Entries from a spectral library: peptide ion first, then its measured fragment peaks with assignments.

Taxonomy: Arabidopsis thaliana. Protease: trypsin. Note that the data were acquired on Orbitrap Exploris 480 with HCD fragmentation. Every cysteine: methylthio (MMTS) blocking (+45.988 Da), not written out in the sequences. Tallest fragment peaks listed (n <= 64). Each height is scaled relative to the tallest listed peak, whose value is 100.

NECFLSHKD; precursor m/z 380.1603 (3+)
120.081 66 imm F
122.010 18
129.103 25
136.040 5
139.051 7
140.034 6
147.113 7
157.061 11
167.046 7
174.092 9
175.119 25
199.072 8
199.181 46
200.104 7 y3++
200.140 6
209.056 7
216.099 11 a2
221.075 8
225.099 26
227.067 9 b2-NH3
227.176 14
227.289 12
227.304 8
228.135 5
233.165 19
243.099 6
243.620 20 y4++
244.094 6 b2
245.114 5 y2-NH3
261.160 5
262.141 31 y2
265.029 7
266.163 11
269.078 35
297.074 12
300.161 28 y5++
302.461 9
313.031 13
339.472 5
339.806 7
345.474 29
353.194 12 internal SHK
359.039 7
368.811 7
370.738 8
373.696 17 y6++
393.092 6 b3
399.201 24 y3
400.702 27
413.198 18
417.246 5
418.249 9
436.103 5
448.195 9 y7++
453.187 7
466.278 12 internal LSHK
486.232 49 y4
515.265 13
531.290 50
532.293 100
599.316 28 y5
644.372 14
645.377 64
746.389 6 y6
Certainty: 0.99

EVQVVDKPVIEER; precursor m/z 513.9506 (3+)
129.066 6
129.102 53
138.092 2
147.113 4
155.119 4
159.092 3
169.134 4 internal PV-CO
171.150 8
175.119 14 y1
182.129 4
183.113 49
197.129 4 internal PV
200.140 11 internal VQ-CO
201.124 38 a2
209.093 5
210.124 5
211.108 15 b2-H2O
215.103 4 internal VD
226.120 14
227.296 25
228.135 11 internal VQ
229.119 7 b2
244.130 19 internal DK
250.120 7
252.132 3
282.184 3
304.162 14 y2
314.118 3
314.172 3 internal VVD
325.189 3
339.167 32 b3-H2O
346.185 5
357.177 6 b3
371.709 12 y6++
379.198 3
424.219 4
431.912 11
433.206 11 y3
435.757 16 y7++
438.236 4 b4-H2O
470.721 3
482.241 3
493.272 6 y8++
503.258 4
505.727 3
538.229 6
542.805 8 y9++
546.289 19 y4
552.314 3
589.275 4
592.338 11 y10++
645.357 11 y5
647.364 4 y11-H2O++
647.857 13 y11-NH3++
651.313 11
656.369 4 y11++
696.348 3
704.299 7
714.355 13
742.411 100 y6
775.336 6
870.505 11 y7
985.532 14 y8
1084.606 8 y9
Certainty: 0.99

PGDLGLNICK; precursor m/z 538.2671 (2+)
120.081 100
120.087 6
122.010 12
127.087 24 a2
129.103 42 y1-H2O
130.087 19 y1-NH3
136.076 21
147.113 35 y1
155.082 41 b2
175.120 18
187.145 9
198.125 9
200.140 10 internal LN-CO
201.124 12
227.286 8
227.301 23
228.135 9 internal LN
258.146 7
270.109 92 b3
275.171 6
277.087 12
285.156 18 internal GLN
296.111 46 y2
355.199 26 a4
376.197 7
383.194 16 b4
391.130 17
398.241 11 internal LGLN
402.246 14
409.195 14 y3
412.222 6 a5
416.211 6
424.724 19
438.236 9
440.216 9 b5
461.248 14
474.199 15
474.268 7
506.254 7
513.268 7
517.274 18
523.238 23 y4
553.302 7 b6
560.318 13
566.328 6
586.282 10
587.354 9
626.352 7
630.360 15
636.324 7 y5
650.316 24 b7-NH3
658.391 9
667.343 28 b7
693.344 53 y6
694.421 8
700.370 6
707.387 19
751.390 17
780.426 7 b8
806.429 34 y7
807.514 8
921.457 30 y8
978.477 89 y9
1011.507 11
Certainty: 0.99

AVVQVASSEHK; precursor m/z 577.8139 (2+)
120.081 4
129.103 34 y1-H2O
130.087 4 y1-NH3
136.076 4
143.118 78 a2
147.113 7 y1
156.077 4
171.113 91 b2
171.150 4 internal VV-CO
183.114 3
199.145 4 internal VV
200.140 9 internal VQ-CO
211.109 12
225.160 11
226.120 3
227.296 12
228.135 64 internal VQ
244.131 3
266.162 10 y2-H2O
270.182 23 b3
284.173 29 y2
287.209 7
299.173 5 internal QVA
327.203 13 internal VVQ
355.198 4
381.215 4 b4-NH3
398.242 18 b4
413.216 5 y3
434.220 19 y8-H2O++
434.714 21 y8-NH3++
441.176 3 internal SSEH
443.226 6 y8++
469.279 3
469.317 3 a5
475.243 7
484.214 5
492.761 18 y9++
497.311 4 b5
500.248 12 y4
512.212 6
530.223 3
568.763 4
569.269 6 y5-H2O
587.280 25 y5
611.280 6
629.295 5
640.306 9 y6-H2O
658.317 96 y6
722.317 3
739.371 8 y7-H2O
740.326 3
757.386 100 y7
762.348 3
850.413 6
867.439 13 y8-H2O
868.418 36 y8-NH3
877.375 6
878.376 13
885.446 43 y8
910.422 5
949.478 4
984.515 40 y9
1024.445 4
1025.446 20
Certainty: 0.99